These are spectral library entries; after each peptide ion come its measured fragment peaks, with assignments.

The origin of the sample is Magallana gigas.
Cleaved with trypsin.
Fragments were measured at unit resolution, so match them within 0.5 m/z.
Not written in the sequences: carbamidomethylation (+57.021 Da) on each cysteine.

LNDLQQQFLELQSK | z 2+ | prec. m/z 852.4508
343.3 7% [b3]
362.3 6% [y3]
450.4 9%
475.3 15% [y4]
584.4 5% [b5]
604.4 23% [y5]
605.4 4% [y5 13C]
680.4 100%
681.4 17%
712.4 6% [b6]
717.5 16% [y6]
718.5 5% [y6 13C]
738.6 5%
795.6 5%
820.6 6%
823.4 5% [b7-NH3]
834.6 9%
835.4 17%
840.5 6% [b7]
843.6 12% [precursor-H2O++]
864.5 16% [y7]
865.6 4% [y7 13C]
970.5 4% [b8-NH3]
987.5 5% [b8]
992.6 18% [y8]
993.5 7% [y8 13C]
1083.5 7% [b9-NH3]
1100.6 7% [b9]
1103.6 5% [y9-NH3]
1120.6 23% [y9]
1121.6 9% [y9 13C]
1212.7 5% [b10-NH3]
1229.6 10% [b10]
1230.7 4%
1231.7 4%
1248.7 16% [y10]
1249.7 10% [y10 13C]
1342.8 5% [b11]
1470.7 6% [b12]
1471.8 4% [b12 13C]
Chance of being right: 99%

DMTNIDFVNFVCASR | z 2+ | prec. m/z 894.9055
493.2 71% [y4]
494.2 11% [y4 13C]
558.2 13% [b5-NH3]
575.2 40% [b5]
576.2 10% [b5 13C]
592.3 43% [y5]
593.4 12% [y5 13C]
739.4 31% [y6]
740.4 11% [y6 13C]
771.7 12%
820.5 14%
837.4 19% [b7]
838.4 11% [b7 13C]
853.4 100% [y7]
854.4 47% [y7 13C]
855.4 12%
860.2 37%
877.6 19%
879.9 10%
883.6 23%
886.0 34% [precursor-H2O++]
918.4 11% [b8-H2O]
919.4 16% [b8-NH3]
936.4 43% [b8]
937.4 20% [b8 13C]
952.5 46% [y8]
953.5 21% [y8 13C]
1050.5 18% [b9]
1099.5 31% [y9]
1100.6 17% [y9 13C]
1129.6 11%
1197.5 22% [b10]
1198.5 11% [b10 13C]
1214.6 97% [y10]
1215.6 64% [y10 13C]
1216.6 16%
1279.6 13% [b11-NH3]
1296.6 22% [b11]
1297.6 20% [b11 13C]
1327.6 13% [y11]
Chance of being right: 99%